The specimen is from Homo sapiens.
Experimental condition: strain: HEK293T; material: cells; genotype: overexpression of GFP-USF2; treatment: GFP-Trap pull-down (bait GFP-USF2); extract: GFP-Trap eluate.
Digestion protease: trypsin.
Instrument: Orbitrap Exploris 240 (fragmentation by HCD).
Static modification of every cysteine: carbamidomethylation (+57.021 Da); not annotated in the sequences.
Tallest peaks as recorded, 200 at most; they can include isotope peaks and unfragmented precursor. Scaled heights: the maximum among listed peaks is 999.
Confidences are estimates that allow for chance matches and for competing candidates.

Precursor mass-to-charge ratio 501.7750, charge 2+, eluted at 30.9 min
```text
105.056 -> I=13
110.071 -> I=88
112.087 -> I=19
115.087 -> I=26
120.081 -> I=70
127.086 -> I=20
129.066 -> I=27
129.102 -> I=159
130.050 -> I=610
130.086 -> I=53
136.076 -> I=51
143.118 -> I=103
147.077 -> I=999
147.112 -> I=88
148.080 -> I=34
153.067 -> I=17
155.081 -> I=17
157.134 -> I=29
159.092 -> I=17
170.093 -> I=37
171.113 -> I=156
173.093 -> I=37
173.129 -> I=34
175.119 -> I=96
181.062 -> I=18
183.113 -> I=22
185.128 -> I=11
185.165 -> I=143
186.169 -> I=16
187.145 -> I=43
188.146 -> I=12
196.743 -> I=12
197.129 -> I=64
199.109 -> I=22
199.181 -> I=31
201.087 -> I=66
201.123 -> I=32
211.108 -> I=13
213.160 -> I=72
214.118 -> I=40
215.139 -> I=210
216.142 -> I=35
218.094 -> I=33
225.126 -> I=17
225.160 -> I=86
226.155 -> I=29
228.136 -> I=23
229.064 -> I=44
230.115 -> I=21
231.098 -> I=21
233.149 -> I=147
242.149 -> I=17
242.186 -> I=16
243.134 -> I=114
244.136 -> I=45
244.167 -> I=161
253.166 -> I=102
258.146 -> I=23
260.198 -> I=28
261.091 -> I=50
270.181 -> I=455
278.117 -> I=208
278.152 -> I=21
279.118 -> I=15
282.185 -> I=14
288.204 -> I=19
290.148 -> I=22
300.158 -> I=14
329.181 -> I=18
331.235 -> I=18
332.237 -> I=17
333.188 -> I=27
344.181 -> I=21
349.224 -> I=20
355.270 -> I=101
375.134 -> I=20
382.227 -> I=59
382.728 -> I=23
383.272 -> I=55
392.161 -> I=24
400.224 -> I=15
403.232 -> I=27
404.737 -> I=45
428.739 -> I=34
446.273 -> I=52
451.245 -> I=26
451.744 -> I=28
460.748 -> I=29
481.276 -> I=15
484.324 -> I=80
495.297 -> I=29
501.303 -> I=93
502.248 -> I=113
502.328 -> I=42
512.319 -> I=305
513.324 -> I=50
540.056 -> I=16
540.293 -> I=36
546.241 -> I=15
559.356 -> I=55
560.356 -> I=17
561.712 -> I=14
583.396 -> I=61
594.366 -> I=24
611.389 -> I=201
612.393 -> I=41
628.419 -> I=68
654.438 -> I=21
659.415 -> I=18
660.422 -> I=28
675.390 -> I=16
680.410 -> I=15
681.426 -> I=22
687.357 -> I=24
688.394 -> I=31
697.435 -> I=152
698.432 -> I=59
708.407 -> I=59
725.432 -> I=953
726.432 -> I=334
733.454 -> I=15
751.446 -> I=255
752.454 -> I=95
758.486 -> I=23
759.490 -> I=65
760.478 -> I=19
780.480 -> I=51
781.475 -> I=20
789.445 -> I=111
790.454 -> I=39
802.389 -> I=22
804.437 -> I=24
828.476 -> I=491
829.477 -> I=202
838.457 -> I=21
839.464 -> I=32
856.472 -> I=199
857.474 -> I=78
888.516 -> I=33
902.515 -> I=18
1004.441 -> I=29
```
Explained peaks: 112.087 [imm. R-NH3], 129.066 [y1-H2O], 130.050 [y1-NH3], 147.077 [y1], 148.080 [y1 isotope], 214.118 [VN internal], 215.139 [LE-CO internal], 216.142 [LE-CO internal isotope], 225.126 [LE-H2O internal], 243.134 [LE internal], 244.136 [LE internal isotope], 253.166 [b2-NH3], 261.091 [y2-NH3], 278.117 [y2], 279.118 [y2 isotope], 375.134 [y3-NH3], 392.161 [y3], 428.739 [b7++], 484.324 [a4], 495.297 [b4-NH3], 512.319 [b4], 513.324 [b4 isotope], 583.396 [a5], 594.366 [b5-NH3], 611.389 [b5], 612.393 [b5 isotope], 697.435 [a6], 698.432 [a6 isotope], 708.407 [b6-NH3], 725.432 [b6], 726.432 [b6 isotope], 828.476 [a7], 829.477 [a7 isotope], 838.457 [b7-H2O], 856.472 [b7], 857.474 [b7 isotope]
ID: LRLEVNMQ, high, 99%
Chemical formula: C42H75N13O13S | Matched intensity: 54% | Bond coverage: 4 of 7 | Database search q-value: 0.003 | Peptide ends: one end was not made by the enzyme